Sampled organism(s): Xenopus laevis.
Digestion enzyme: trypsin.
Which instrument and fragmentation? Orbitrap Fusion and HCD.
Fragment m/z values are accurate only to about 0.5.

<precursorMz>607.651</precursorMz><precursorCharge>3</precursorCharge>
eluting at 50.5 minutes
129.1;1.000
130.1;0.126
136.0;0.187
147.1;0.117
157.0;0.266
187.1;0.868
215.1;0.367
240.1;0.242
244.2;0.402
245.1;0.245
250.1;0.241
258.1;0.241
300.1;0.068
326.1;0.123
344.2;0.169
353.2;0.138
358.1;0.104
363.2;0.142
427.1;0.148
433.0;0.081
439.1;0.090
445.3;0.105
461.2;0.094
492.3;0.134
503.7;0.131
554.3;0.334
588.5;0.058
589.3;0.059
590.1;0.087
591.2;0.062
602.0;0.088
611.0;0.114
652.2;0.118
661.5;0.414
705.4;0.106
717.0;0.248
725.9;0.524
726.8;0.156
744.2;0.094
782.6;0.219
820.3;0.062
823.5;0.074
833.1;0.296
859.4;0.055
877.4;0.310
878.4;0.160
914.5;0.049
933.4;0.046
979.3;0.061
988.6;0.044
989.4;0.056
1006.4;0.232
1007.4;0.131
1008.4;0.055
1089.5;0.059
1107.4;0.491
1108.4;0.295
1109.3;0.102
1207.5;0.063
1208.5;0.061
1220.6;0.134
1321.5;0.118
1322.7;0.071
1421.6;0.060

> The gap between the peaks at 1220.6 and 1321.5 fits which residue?
Spacing 100.9 -> threonine (T), residue mass 101.0.

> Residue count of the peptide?
Length: 17 residues.

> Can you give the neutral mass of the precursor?
1819.931 Da, obtained as 3 × (m/z − 1.00728).

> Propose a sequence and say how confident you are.
GVTLETITEGDGRTFPK - 0.99

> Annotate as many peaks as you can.
- 147.1: y1
- 244.2: y2
- 492.3: y4
- 705.4: y6
- 820.3: y7
- 877.4: y8
- 439.1: y8++
- 1006.4: y9
- 503.7: y9++
- 1107.4: y10
- 554.3: y10++
- 1220.6: y11
- 611.0: y11++
- 1321.5: y12
- 661.5: y12++
- 725.9: y13++
- 782.6: y14++
- 833.1: y15++
- 157.0: b2
- 258.1: b3
- 859.4: y8-H2O
- 989.4: y9-NH3
- 1089.5: y10-H2O
- 717.0: y13-H2O++
- 240.1: b3-H2O
- 129.1: a2 or y1-H2O
- 353.2: b4-H2O or y6++
- 878.4: y8 M+1
- 1007.4: y9 M+1
- 1108.4: y10 M+1
- 1322.7: y12 M+1

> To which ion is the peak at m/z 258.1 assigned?
The peak at m/z 258.1 is the ion b3, which here means the first 3 residues (GVT), charge 1+.

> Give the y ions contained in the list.
y1, y2, y4, y6, y7, y8, y9, y10, y11, y12, y13, y14 and y15.

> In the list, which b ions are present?
b2 and b3.